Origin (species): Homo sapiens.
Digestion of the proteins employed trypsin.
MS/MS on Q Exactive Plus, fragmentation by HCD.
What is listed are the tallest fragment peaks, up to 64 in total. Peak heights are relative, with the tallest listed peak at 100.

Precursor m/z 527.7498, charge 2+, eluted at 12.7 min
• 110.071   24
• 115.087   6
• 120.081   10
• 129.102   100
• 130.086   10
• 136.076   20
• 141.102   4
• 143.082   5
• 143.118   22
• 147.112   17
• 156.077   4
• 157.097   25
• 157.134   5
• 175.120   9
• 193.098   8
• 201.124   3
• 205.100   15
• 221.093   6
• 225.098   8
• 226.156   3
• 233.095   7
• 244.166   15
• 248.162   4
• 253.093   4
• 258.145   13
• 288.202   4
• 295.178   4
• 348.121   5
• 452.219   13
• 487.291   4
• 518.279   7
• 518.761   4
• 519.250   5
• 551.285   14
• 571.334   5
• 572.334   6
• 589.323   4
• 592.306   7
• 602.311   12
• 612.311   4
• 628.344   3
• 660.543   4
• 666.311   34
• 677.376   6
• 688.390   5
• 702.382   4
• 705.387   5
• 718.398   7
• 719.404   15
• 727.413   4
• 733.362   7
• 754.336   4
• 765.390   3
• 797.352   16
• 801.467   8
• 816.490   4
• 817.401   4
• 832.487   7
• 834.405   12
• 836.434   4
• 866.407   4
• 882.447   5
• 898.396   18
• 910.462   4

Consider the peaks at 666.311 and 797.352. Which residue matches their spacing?
The match is methionine (M): gap 131.041, residue mass 131.040.

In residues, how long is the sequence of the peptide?
A total of 10 residues.

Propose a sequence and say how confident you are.
GVTMDVGM(+15.99)TK
Estimated probability: 0.99

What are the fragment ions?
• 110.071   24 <unknown>
• 115.087   6 <unknown>
• 120.081   10 <unknown>
• 129.102   100 <a2>
• 130.086   10 <y1-NH3>
• 136.076   20 <unknown>
• 141.102   4 <unknown>
• 143.082   5 <unknown>
• 143.118   22 <unknown>
• 147.112   17 <y1>
• 156.077   4 <unknown>
• 157.097   25 <b2>
• 157.134   5 <unknown>
• 175.120   9 <unknown>
• 193.098   8 <unknown>
• 201.124   3 <internal VT>
• 205.100   15 <internal TM-CO>
• 221.093   6 <unknown>
• 225.098   8 <unknown>
• 226.156   3 <unknown>
• 233.095   7 <internal TM>
• 244.166   15 <unknown>
• 248.162   4 <y2>
• 253.093   4 <unknown>
• 258.145   13 <b3>
• 288.202   4 <unknown>
• 295.178   4 <unknown>
• 348.121   5 <internal TMD>
• 452.219   13 <y4>
• 487.291   4 <unknown>
• 518.279   7 <unknown>
• 518.761   4 <unknown>
• 519.250   5 <unknown>
• 551.285   14 <y5>
• 571.334   5 <unknown>
• 572.334   6 <unknown>
• 589.323   4 <unknown>
• 592.306   7 <unknown>
• 602.311   12 <y6-CH4SO>
• 612.311   4 <unknown>
• 628.344   3 <unknown>
• 660.543   4 <unknown>
• 666.311   34 <y6>
• 677.376   6 <unknown>
• 688.390   5 <unknown>
• 702.382   4 <unknown>
• 705.387   5 <unknown>
• 718.398   7 <unknown>
• 719.404   15 <unknown>
• 727.413   4 <unknown>
• 733.362   7 <unknown>
• 754.336   4 <unknown>
• 765.390   3 <unknown>
• 797.352   16 <y7>
• 801.467   8 <unknown>
• 816.490   4 <unknown>
• 817.401   4 <unknown>
• 832.487   7 <unknown>
• 834.405   12 <y8-CH4SO>
• 836.434   4 <unknown>
• 866.407   4 <unknown>
• 882.447   5 <unknown>
• 898.396   18 <y8>
• 910.462   4 <unknown>

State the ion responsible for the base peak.
mz=129.102; ion=a2; description=the first 2 residues (GV), charge 1+, minus CO

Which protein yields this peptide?
HBS1-like protein (HBS1L, Q9Y450), residues 323 to 332.

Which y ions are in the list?
y1, y2, y4, y5, y6, y7 and y8.